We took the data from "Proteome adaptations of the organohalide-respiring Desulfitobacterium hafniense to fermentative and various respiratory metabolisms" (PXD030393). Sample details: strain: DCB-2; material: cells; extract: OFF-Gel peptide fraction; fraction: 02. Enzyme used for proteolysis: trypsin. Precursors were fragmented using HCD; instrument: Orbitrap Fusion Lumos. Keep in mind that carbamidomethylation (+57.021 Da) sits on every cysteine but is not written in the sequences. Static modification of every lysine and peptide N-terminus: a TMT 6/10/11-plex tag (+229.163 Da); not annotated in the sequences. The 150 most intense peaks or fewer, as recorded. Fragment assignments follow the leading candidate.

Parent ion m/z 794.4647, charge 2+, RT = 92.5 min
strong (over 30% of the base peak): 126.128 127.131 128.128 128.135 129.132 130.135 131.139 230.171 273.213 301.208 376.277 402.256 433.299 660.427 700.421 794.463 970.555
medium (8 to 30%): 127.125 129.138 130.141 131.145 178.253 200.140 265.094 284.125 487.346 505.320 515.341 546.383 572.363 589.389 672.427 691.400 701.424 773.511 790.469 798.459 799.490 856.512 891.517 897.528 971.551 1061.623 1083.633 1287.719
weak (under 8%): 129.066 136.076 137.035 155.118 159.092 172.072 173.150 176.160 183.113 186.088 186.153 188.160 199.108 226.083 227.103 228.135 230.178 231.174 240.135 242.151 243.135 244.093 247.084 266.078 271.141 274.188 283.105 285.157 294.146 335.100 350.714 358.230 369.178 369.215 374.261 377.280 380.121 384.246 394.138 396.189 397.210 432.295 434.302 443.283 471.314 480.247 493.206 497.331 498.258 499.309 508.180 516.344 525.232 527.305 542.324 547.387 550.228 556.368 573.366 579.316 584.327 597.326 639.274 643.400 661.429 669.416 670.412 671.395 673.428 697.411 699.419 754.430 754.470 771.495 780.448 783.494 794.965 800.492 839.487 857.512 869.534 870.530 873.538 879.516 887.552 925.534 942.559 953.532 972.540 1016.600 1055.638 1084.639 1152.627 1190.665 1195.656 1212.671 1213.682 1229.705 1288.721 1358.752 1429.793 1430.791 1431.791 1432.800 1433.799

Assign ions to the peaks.
376.28 (y1), 505.32 (y2), 691.40 (y3), 790.47 (y4), 891.52 (y5), 1061.62 (y7), 1190.67 (y8), 1287.72 (y9), 301.21 (b1), 527.31 (b3), 584.33 (b4), 697.41 (b5), 798.46 (b6), 897.53 (b7), 780.45 (b6-H2O), 879.52 (b7-H2O), 273.21 (a1), 499.31 (a3), 669.42 (a5), 869.53 (a7), 794.46 (prec 2+), 284.13 (int. PEG), 397.21 (int. PEGL), 498.26 (int. PEGLT), 597.33 (int. PEGLTV), 159.09 (imm(W)), 230.17 (intact tag), 126.13 (reporter), 127.13 (reporter), 127.13 (reporter), 128.13 (reporter), 128.14 (reporter), 129.13 (reporter), 129.14 (reporter), 130.14 (reporter), 130.14 (reporter), 131.14 (reporter), 131.15 (reporter), 231.17 (intact tag M+1), 377.28 (y1 M+1), 794.97 (prec 2+ M+1), 870.53 (a7 M+1), 1288.72 (y9 M+1)

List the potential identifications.
APEGLTVWEK
Estimated probability: 99%

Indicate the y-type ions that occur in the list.
y1, y2, y3, y4, y5, y7, y8 and y9.